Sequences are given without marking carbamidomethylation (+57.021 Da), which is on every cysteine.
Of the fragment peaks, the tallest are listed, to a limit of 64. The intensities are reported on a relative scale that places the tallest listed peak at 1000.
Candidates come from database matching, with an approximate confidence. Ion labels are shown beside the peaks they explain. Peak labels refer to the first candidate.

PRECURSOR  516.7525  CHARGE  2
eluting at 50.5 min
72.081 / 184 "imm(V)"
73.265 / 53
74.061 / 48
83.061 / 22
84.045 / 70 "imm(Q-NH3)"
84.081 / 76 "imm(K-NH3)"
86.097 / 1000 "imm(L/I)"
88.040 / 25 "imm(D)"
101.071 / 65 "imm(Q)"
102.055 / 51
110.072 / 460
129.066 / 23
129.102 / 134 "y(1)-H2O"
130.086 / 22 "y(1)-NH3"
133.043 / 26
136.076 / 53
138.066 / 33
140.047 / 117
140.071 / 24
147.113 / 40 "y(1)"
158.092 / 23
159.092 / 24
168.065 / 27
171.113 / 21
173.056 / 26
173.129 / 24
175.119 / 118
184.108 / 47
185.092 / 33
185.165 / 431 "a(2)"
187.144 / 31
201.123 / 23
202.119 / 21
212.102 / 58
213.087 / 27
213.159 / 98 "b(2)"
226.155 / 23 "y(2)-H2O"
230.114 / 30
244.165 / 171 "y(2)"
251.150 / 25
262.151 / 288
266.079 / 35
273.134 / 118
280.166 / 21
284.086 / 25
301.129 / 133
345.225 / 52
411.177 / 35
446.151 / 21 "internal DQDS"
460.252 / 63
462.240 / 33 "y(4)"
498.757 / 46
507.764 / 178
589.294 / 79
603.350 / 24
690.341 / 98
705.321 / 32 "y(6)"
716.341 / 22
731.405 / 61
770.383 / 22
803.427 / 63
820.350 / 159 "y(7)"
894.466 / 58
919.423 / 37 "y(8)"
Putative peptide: IVDQDSMPK
Probability correct: 90%
Could also be: n/a
PTMs: none
Chemical formula: C43H73N11O16S
Theoretical neutral mass: 1031.4957 Da
Precursor error: -5.1 ppm
Matched intensity: 48%
Bonds covered: 6 of 8
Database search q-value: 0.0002

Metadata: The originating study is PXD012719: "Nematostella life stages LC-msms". Sample: Nematostella vectensis. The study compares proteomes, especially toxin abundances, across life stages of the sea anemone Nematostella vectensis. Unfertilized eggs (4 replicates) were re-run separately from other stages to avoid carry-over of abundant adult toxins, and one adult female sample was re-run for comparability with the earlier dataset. The proteins underwent trypsin digestion. Spectra from Q Exactive, fragmentation method HCD.